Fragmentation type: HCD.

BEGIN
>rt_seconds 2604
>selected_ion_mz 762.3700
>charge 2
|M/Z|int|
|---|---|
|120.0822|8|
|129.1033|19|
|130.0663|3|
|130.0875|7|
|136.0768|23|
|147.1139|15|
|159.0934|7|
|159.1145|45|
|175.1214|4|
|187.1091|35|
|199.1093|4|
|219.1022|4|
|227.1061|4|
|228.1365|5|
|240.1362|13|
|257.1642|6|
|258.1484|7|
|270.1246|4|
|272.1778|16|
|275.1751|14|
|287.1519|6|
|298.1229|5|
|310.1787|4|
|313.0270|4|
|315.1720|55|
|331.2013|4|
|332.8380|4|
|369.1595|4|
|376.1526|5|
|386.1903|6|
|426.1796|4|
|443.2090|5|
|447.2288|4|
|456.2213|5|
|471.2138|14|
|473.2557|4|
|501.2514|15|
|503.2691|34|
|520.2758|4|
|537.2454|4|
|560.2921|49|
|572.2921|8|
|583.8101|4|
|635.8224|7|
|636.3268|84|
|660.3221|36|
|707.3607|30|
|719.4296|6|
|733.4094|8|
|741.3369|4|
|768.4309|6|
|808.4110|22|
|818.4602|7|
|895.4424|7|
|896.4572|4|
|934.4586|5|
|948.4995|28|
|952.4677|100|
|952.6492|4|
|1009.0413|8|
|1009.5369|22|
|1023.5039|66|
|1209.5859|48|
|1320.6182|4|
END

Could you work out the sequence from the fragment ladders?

The 2+ precursor ion, m/z 762.3700, has neutral mass 1522.725 Da.

y series, read from the C-terminus, beginning at water plus a proton (19.018):
y1 147.1139: +128.0961 = K
y2 275.1751: +128.0612 = Q
y4 503.2691: +228.0940 = a mass that would fit D + L/I, or E + V, or M + P, or N + N
y5 560.2921: +57.0230 = G
y6 707.3607: +147.0686 = F
y7 808.4110: +101.0503 = T
y8 895.4424: +87.0314 = S
y9 952.4677: +57.0253 = G
y10 1023.5039: +71.0362 = A
y11 1209.5859: +186.0820 = W
Last y ion to MH+: 314.15 = a mass that would fit Q + W

b-ion ladder, read starting at the N-terminus, from a single proton (1.007):
b2 187.1091: +186.1018 = a mass that would fit S + V
b3 315.1720: +128.0629 = Q
b4 501.2514: +186.0794 = W
b5 572.2921: +71.0407 = A

Together the steps give [186.1018 Da]QWAGSTFG[228.0940 Da]QK, with each open stretch written as its mass.

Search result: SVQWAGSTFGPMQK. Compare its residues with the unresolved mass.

186.1018: SV, 186.100 by calculation
228.0940: PM, 228.093 by calculation
Total: 1522.724 Da calculated, 1522.725 Da from the precursor.

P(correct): 90%
Fragment ions:
120.08: immonium F
129.10: y1-H2O
130.09: y1-NH3
147.11: y1
159.09: immonium W
159.11: a2
187.11: b2
228.14: internal VQ
257.16: y2-H2O
258.15: y2-NH3
275.18: y2
315.17: b3
443.21: internal QWAG
473.26: a4
501.25: b4
503.27: y4
560.29: y5
572.29: b5
660.32: y12-H2O^2
707.36: y6
808.41: y7
895.44: y8
934.46: y9-H2O
952.47: y9
1023.50: y10
1209.59: y11
1320.62: y12-NH3